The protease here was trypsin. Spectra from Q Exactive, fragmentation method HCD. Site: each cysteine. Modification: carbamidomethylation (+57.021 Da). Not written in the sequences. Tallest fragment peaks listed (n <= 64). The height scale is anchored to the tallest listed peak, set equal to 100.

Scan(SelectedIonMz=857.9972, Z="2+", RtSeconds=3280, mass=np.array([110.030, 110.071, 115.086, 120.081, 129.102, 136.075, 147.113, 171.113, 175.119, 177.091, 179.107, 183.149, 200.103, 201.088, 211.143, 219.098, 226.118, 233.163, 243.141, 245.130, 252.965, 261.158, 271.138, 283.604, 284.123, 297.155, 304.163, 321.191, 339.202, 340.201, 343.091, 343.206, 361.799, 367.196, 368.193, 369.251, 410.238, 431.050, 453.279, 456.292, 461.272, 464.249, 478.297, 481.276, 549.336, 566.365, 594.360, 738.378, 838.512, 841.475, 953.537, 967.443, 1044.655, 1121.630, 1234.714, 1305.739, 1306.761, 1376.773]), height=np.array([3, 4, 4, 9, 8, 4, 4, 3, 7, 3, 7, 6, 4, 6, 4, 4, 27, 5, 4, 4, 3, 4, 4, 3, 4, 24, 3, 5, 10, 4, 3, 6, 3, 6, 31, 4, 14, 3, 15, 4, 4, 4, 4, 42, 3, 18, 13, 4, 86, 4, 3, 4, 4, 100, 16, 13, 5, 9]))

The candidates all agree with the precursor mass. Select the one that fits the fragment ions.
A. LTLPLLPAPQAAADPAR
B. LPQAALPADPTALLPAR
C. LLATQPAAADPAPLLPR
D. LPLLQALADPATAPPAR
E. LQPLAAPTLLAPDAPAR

Select B (LPQAALPADPTALLPAR). Matched b and y ion counts: 3 for A, 14 for B, 1 for C, 3 for D and 6 for E.

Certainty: high
Marked peaks:
175.119: y1 +R
343.206: y3 +PA
456.292: y4 +L
838.512: y8
953.537: y9 +D
1121.630: y11 +PA
1234.714: y12 +L
1305.739: y13 +A
1376.773: y14 +A
211.143: b2 +LP
339.202: b3 +Q
410.238: b4 +A
481.276: b5 +A
594.360: b6 +L
321.191: b3-H2O
464.249: b5-NH3
183.149: a2
453.279: a5
566.365: a6
200.103: internal QA
226.118: internal PQ
271.138: internal QAA
284.123: internal PAD
297.155: internal PQA
368.193: internal PQAA